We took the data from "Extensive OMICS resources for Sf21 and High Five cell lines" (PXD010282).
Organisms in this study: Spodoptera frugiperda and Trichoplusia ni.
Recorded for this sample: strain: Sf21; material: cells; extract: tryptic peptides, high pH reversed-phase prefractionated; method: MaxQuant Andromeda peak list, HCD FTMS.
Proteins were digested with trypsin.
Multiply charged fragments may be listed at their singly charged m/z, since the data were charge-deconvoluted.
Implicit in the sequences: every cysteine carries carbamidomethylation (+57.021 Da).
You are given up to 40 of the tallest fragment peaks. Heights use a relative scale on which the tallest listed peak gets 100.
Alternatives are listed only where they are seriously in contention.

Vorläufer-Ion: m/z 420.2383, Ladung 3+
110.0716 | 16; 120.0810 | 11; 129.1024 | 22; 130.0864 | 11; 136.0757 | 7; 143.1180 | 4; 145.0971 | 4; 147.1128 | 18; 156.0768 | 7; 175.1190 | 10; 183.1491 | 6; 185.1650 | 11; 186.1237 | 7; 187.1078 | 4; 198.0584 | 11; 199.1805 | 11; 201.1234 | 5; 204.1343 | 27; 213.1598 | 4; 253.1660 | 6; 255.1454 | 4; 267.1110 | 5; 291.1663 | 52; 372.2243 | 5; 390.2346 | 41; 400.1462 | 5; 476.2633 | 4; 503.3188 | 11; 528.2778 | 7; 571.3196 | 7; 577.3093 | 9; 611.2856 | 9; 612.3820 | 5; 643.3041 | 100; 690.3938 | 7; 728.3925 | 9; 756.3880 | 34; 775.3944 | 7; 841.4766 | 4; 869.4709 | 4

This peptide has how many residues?
Residue count: 11.

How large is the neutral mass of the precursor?
Result 1257.693 Da; calc: (m/z − 1.00728) × 3.

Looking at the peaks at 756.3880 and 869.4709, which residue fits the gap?
Spacing 113.0829 -> leucine or isoleucine (L/I), residue mass 113.0841.

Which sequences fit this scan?
IREEDLIVSGK
Match probability: 0.99
Other possibilities: none

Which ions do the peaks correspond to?
b5 = 643.3041, y3 = 291.1663, y4 = 390.2346, b6 = 756.3880, y2 = 204.1343, y1-18 = 129.1024, y1 = 147.1128, y5 = 503.3188, y1-17 = 130.0864, internal IV-28 = 185.1650, a6 = 728.3925, y2-18 = 186.1237, b4 = 528.2778, b2-17 = 253.1660, y4-18 = 372.2243, b7 = 869.4709, y2-17 = 187.1078, internal IV = 213.1598, b8-17^2 = 476.2633, a7 = 841.4766

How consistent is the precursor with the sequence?
Error in ppm: +0.2 (calculated m/z 420.2382).

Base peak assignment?
The peak at m/z 643.3041 is b5: the first 5 residues (IREED), charge 1+.